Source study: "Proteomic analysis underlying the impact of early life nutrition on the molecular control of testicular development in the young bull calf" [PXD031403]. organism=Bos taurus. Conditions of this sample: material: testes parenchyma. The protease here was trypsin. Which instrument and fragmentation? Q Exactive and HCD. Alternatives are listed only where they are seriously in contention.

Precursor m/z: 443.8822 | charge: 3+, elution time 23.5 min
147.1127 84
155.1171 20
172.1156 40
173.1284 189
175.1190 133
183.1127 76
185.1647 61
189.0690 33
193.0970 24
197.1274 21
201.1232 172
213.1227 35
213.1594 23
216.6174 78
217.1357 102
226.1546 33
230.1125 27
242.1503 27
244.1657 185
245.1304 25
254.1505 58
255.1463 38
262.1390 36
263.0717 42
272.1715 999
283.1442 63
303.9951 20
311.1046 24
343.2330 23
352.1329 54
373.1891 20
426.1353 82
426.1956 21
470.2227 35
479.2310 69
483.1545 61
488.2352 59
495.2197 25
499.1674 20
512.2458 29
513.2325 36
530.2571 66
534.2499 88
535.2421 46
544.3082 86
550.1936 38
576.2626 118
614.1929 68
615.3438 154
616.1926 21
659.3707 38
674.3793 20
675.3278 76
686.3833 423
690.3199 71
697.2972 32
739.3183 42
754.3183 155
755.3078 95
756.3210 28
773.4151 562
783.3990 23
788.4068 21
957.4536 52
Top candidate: MLQPDEKPEDK - 90%
Formula: C56H92N14O21S; Mass error: -2.6 ppm; Explained intensity: 11%; Residues the ladder does not order: M1-L2, P4-K7, P8-E9
Peak identities: 147.1127 y_1+ | 217.1357 a_2+ | 245.1304 b_2+ | 262.1390 y_2+ | 373.1891 b_3+ | 470.2227 y_4-H2O+ | 479.2310 y_8++ | 488.2352 y_4+ | 534.2499 y_9-H2O++ | 697.2972 b_6-NH3+ | 957.4536 y_8+
Probably co-isolated: MGYM[+15.9949]DPR/2 at m/z 443.18, with 175.1190 y_1+ | 189.0690 b_2+ | 272.1715 y_2+ | 352.1329 b_3+ | 499.1674 b_4+ | 614.1929 b_5+ | 754.3183 y_6+